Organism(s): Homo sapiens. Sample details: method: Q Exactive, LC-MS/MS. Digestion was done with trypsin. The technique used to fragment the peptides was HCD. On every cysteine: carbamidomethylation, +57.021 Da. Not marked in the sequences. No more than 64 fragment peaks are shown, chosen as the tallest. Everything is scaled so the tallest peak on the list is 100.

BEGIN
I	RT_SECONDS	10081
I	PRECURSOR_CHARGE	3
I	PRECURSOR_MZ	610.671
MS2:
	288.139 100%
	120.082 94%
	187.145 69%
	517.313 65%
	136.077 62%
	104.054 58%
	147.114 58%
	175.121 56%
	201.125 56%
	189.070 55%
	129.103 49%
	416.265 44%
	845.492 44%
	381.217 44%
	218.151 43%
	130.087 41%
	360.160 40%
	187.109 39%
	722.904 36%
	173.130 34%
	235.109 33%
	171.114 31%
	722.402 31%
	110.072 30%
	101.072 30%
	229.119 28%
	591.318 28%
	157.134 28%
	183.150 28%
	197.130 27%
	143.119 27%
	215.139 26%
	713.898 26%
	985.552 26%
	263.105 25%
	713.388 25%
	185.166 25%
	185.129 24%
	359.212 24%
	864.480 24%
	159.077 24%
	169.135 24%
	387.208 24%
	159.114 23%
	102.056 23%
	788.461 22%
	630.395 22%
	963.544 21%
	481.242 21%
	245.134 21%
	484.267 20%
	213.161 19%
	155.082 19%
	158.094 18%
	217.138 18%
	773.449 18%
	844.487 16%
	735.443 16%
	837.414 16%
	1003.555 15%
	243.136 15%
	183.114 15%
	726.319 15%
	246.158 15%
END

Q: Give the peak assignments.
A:
| m/z | ion |
|---|---|
| 147.114 | y1 +K |
| 218.151 | y2 +A |
| 381.217 | y3 +Y |
| 735.443 | y6 +QLL |
| 864.480 | y7 +E |
| 722.402 | y13++ |
| 189.070 | b2 +MG |
| 288.139 | b3 +V |
| 387.208 | b4 +V |
| 129.103 | y1-H2O |
| 130.087 | y1-NH3 |
| 201.125 | y2-NH3 |
| 713.388 | y13-H2O++ |
| 359.212 | a4 |
| 481.242 | internal-PPGTQ |
| 101.072 | Q immonium |
| 102.056 | E immonium |
| 104.054 | M immonium |
| 136.077 | Y immonium |
| 722.904 | y13++ isotope |

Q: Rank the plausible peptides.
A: MGVVPPGTQVEQLLYAK (prob. 0.99)

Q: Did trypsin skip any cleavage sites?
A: None.

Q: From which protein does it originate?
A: Sideroflexin-2 (SFXN2, Q96NB2), residues 55 to 71.